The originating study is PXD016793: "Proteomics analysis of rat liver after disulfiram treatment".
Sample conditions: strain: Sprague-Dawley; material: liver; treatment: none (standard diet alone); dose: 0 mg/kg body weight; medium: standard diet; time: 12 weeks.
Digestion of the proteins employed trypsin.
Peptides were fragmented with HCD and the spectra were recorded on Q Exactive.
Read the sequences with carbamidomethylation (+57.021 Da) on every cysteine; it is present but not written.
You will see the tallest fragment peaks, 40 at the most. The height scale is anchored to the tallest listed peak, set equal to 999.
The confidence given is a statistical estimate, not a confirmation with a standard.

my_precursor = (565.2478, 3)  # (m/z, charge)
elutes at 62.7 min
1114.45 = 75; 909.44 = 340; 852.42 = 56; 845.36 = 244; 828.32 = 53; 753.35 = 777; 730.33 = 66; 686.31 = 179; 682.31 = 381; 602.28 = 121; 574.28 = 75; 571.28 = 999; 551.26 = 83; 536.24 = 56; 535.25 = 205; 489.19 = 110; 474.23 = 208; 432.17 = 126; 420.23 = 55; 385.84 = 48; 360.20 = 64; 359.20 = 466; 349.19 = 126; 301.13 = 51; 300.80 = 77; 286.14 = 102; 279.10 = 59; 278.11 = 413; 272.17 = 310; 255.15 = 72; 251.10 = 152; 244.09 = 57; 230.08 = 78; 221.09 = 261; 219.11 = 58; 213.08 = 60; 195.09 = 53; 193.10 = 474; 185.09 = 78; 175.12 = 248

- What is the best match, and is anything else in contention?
  MYHGIQDYDPDSPR
Confidence: 99%

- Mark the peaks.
  y1+ = 175.12 | internal-SP = 185.09 | internal-HG = 195.09 | internal-QD = 244.09 | internal-DY-CO = 251.10 | y2-NH3+ = 255.15 | y2+ = 272.17 | internal-DY = 279.10 | y5++ = 286.14 | internal-YH = 301.13 | y3+ = 359.20 | b3+ = 432.17 | y4+ = 474.23 | b4+ = 489.19 | y5+ = 571.28 | a5+ = 574.28 | b5+ = 602.28 | y6+ = 686.31 | b6+ = 730.33 | b7+ = 845.36
Looks chimeric with: GYGVAFSSGER [z=2] - b2+ = 221.09 | b3+ = 278.11 | y5+ = 535.25 | b7+ = 682.31 | y7+ = 753.35 | y8+ = 852.42 | y9+ = 909.44